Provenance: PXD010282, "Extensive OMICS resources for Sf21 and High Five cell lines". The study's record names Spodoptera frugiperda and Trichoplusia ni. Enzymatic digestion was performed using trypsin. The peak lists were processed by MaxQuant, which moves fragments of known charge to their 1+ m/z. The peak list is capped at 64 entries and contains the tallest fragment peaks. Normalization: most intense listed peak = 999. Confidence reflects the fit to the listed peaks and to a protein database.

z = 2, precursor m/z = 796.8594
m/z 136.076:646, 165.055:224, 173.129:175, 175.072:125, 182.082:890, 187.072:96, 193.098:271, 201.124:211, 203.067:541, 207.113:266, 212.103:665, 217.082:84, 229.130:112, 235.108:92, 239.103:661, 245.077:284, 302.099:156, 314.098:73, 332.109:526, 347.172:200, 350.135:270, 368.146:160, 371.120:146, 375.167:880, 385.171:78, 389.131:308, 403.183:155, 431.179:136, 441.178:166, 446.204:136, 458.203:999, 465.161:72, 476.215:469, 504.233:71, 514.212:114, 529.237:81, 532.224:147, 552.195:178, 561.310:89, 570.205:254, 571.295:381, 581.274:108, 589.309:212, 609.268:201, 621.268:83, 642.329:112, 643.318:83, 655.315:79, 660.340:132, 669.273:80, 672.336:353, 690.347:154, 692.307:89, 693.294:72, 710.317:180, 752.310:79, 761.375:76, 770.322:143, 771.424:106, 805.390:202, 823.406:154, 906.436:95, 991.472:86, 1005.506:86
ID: AYPNYTITVSDEGY
Estimated probability: 99%
Modified residues: none; Theoretical neutral mass: 1591.7042 Da; Error: +0.0 ppm; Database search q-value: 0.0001; From protein: Sex-regulated protein janus-A (LOC113496671, A0A7E5VUE7); Residues: 135-148; Species: Trichoplusia ni; Order not shown by the fragments: A1-Y2, P3-N4, S10-D11
Peak annotations:
y1 +Y 182.082
y2 +G 239.103
y3 +E 368.146
y5 +SD 570.205
y6 +V 669.273
y7 +T 770.322
b2 +AY 235.108
b4 +PN 446.204
b5 +Y 609.268
b6 +T 710.317
b7 +I 823.406
y3-H2O 350.135
y4-H2O 465.161
y5-H2O 552.195
y7-H2O 752.310
b6-H2O 692.307
b6-NH3 693.294
b7-H2O 805.390
b8-H2O 906.436
b9-H2O 1005.506
a2 207.113
a5 581.274
int DEG 302.099
int SDE-H2O 314.098
int SDE 332.109
int YPN 375.167
int SDEG 389.131
int TVSD 403.183
int VSDE 431.179
int PNYT 476.215
int PNYTIT 690.347
immonium Y 136.076